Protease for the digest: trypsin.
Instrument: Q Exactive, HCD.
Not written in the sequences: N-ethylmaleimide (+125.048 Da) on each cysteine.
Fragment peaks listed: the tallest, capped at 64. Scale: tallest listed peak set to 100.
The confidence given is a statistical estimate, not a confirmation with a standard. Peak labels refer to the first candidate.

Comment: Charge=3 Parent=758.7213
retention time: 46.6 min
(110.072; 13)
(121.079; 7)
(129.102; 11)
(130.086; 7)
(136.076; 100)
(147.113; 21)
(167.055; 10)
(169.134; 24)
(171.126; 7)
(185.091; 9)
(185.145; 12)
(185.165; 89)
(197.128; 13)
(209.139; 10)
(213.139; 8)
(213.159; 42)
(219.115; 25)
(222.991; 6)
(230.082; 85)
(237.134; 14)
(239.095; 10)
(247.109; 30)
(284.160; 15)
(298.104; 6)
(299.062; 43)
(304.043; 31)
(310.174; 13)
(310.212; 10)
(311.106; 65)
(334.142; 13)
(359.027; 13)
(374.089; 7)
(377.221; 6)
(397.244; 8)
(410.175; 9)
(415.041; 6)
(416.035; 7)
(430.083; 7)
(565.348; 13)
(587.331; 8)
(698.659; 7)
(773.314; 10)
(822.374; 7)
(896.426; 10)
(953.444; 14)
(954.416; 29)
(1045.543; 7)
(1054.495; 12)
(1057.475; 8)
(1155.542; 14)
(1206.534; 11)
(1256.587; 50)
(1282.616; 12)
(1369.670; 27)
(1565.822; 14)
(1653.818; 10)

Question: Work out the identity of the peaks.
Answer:
  110.072 imm. H
  129.102 y1-H2O
  130.086 y1-NH3
  136.076 imm. Y
  147.113 y1
  185.165 a2
  213.159 b2
  284.160 internal VSP
  310.174 y2
  310.212 internal PVL
  334.142 internal M(ox)VS
  397.244 internal SPVL
  410.175 internal VYM(ox)
  896.426 y7
  953.444 y8
  1054.495 y9
  1155.542 y10
  1256.587 y11
  1369.670 y12

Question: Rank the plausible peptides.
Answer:
#1 LVYM(ox)VSPVLTTTGHQTGYYK 99%

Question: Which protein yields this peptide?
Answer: Uncharacterized fimbrial-like protein YraK (yraK, P43319), residues 80 to 99.

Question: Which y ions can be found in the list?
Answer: y1, y2, y7, y8, y9, y10, y11 and y12.

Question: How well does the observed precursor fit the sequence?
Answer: The computed m/z is 758.7207; the error is therefore +0.8 ppm.

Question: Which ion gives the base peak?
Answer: mz=136.076; ion=imm. Y; description=the immonium ion of tyrosine